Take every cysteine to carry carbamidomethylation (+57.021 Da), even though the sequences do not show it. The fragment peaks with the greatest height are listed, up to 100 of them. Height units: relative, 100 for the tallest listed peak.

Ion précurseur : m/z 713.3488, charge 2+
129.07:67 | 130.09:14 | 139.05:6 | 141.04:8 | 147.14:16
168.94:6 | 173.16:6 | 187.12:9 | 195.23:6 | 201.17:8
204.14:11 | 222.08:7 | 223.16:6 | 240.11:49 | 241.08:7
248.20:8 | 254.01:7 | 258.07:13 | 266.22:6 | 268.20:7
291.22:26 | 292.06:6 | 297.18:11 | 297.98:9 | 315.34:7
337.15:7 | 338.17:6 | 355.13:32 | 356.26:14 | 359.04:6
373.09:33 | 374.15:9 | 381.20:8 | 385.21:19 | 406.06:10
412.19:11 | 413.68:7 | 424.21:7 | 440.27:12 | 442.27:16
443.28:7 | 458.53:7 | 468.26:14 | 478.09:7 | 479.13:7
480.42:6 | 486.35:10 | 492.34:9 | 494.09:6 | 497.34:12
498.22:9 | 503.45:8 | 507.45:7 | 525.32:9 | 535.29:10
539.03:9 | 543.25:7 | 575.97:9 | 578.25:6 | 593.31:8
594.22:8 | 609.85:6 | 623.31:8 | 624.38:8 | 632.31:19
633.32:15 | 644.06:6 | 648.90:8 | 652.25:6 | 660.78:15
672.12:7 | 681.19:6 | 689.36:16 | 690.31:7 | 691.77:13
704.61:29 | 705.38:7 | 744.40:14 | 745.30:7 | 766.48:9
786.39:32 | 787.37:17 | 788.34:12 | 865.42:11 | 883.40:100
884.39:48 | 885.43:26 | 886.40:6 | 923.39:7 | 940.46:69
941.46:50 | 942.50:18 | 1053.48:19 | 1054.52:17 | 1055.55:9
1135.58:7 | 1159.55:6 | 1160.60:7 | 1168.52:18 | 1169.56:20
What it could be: {"EKDLGPPGPEDSGK": "99%"}
Molecular formula: C60H96N16O24
Monoisotopic mass: 1424.6783 Da
Error: +3.3 ppm
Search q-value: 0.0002
Precursor neutral mass: 1424.683 Da
Stretches of unproven order: E10-D11
Fragment ions:
ion	m/z
y1-H2O	129.07
y1	147.14
y2-NH3	187.12
y2	204.14
b2-H2O	240.11
b2	258.07
y3	291.22
b3-H2O	355.13
b3	373.09
b3 isotope	374.15
y9++	442.27
b4-H2O	468.26
b4	486.35
b5-H2O	525.32
y5	535.29
b5	543.25
b6-NH3	623.31
y6	632.31
y13++	648.90
y7	689.36
y7 isotope	690.31
precursor-H2O++	704.61
a8	766.48
y8	786.39
y8 isotope	787.37
y9-H2O	865.42
y9	883.40
y9 isotope	884.39
y10-NH3	923.39
y10	940.46
y10 isotope	941.46
y11	1053.48
b11	1135.58
y12	1168.52

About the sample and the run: This one is from Sus scrofa domesticus. Recorded for this sample: strain: Yorkshire; material: seminal plasma extracellular vesicles; extract: ultracentrifugation-isolated vesicles, urea lysis, FASP trypsin digest. The peptides come from proteins digested with trypsin. MS instrument: Orbitrap Fusion | fragmentation: HCD. MS2 resolution: low (0.5 m/z tolerance).